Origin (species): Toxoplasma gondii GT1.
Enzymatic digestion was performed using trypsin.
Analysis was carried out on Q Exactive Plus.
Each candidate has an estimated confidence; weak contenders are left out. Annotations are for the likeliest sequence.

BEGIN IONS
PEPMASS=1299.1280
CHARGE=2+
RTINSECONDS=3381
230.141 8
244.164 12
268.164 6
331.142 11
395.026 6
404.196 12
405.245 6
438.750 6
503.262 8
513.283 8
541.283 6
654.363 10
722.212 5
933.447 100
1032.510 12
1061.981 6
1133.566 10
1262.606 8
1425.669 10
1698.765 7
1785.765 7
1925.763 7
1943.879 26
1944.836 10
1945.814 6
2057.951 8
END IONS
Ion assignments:
| m/z | ion |
|---|---|
| 244.164 | y2 +PK |
| 404.196 | y3 +C[Carbamidomethyl] |
| 503.262 | y4 +V |
| 933.447 | y8 |
| 1032.510 | y9 +V |
| 1133.566 | y10 +T |
| 1262.606 | y11 +E |
| 1425.669 | y12 +Y |
| 1698.765 | y14 +C[Carbamidomethyl]L |
| 1943.879 | y17 +GTS |
| 331.142 | b3 +C[Carbamidomethyl]LG |
| 541.283 | b5 +PI |
| 654.363 | b6 +L |
| 513.283 | a5 |
| 268.164 | int. LGP |
Proposed sequence: C[Carbamidomethyl]LGPILGTSC[Carbamidomethyl]LYETVPAFDVC[Carbamidomethyl]PK
Confidence: very high
PTMs: carbamidomethylation on C1, carbamidomethylation on C10 and carbamidomethylation on C21 | Elemental formula: C115H181N27O35S3 | Calculated mass: 2596.2376 Da | Matched intensity: 77% | Bonds covered: 12 of 22 | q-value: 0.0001 | Protein: Dihydropteroate synthase (TGGT1_259550, A0A125YWG2) | Residues: 124-146